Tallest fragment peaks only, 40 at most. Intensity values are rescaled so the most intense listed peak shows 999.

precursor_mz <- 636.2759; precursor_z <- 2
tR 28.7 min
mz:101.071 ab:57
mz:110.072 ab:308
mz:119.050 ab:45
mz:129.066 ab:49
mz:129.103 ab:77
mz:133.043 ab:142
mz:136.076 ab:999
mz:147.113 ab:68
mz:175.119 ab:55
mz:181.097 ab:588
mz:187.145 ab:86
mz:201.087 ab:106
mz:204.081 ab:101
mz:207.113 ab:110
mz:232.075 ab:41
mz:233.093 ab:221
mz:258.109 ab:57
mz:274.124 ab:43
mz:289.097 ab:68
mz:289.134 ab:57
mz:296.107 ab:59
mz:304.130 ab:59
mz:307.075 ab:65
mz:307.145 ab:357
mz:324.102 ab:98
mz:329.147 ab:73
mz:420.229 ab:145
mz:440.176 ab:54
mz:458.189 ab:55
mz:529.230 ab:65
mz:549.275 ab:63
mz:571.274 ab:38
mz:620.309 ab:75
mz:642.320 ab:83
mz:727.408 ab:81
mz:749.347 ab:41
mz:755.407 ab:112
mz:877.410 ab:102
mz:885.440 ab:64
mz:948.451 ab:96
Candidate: YC(+57.02)AGAEAEIC(+57.02)K
How sure: 0.99
PTMs: carbamidomethylation on C2 and carbamidomethylation on C10
Chemical formula: C52H82N14O19S2
Precursor mass error: +4.0 ppm
Bonds covered: 8 of 10
Protein match: Aspartate--tRNA(Asp/Asn) ligase (aspS, A0AA87TEY6)
Residues: 374-384
Residues the ladder does not order: Y1-C2, G4-A5
Labelled peaks:
y1 147.11
y2 307.15
y3 420.23
y4 549.28
y5 620.31
y6 749.35
y8 877.41
y9 948.45
b2 324.10
y1-H2O 129.10
y2-H2O 289.13
a2 296.11
int. AG-CO 101.07
int. AG 129.07
int. AE 201.09
int. C(+57.02)A-CO 204.08
int. C(+57.02)A 232.08
int. GAE 258.11
int. IC(+57.02) 274.12
int. C(+57.02)AG 289.10
int. AGAE 329.15
Imm-C(cam) 133.04
Imm-Y 136.08

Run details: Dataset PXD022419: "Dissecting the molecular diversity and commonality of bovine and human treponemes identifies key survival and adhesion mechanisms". The sample: material: cell pellet. Digestion protease: trypsin. The instrument in this experiment was Q Exactive.